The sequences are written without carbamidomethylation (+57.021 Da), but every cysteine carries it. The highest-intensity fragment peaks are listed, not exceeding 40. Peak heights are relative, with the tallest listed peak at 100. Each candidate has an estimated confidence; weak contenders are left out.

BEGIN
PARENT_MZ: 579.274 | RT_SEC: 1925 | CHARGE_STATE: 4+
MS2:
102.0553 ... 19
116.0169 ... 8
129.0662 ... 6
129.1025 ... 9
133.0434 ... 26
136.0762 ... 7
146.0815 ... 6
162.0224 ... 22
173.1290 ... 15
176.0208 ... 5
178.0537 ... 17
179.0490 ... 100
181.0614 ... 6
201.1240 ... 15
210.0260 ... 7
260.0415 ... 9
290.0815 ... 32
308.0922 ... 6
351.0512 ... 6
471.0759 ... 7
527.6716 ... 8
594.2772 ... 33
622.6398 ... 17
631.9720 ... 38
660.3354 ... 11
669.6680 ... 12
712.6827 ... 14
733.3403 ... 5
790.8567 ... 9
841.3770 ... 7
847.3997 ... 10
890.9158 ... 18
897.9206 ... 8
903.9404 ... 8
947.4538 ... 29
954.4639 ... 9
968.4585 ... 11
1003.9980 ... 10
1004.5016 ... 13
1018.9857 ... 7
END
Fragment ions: 179.0490 [y1 +C], 308.0922 [y2 +E], 201.1240 [b2 +VT], 890.9158 [b15²⁺], 594.2772 [b15³⁺], 947.4538 [b16²⁺ +L], 631.9720 [b16³⁺], 1003.9980 [b17²⁺ +L], 669.6680 [b17³⁺], 712.6827 [b18³⁺ +E], 290.0815 [y2-H2O], 173.1290 [a2], 102.0553 [immonium E], 133.0434 [immonium C(cam)], 1004.5016 [b17²⁺ isotope]
Leading candidate: VTDLTKVHKECCHGDLLEC
ID confidence: good, 90%
Runners-up: -
Formula: C95H156N28O33S3
Bonds covered: 5 of 18
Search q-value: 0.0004
Organism: Bos taurus
Order not fixed by the main ion series: V1-T2, D3-D15

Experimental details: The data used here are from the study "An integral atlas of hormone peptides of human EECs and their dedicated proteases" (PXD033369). This sample is of Homo sapiens origin. These are peptides measured without any protease digest. MS used: Orbitrap Exploris 480.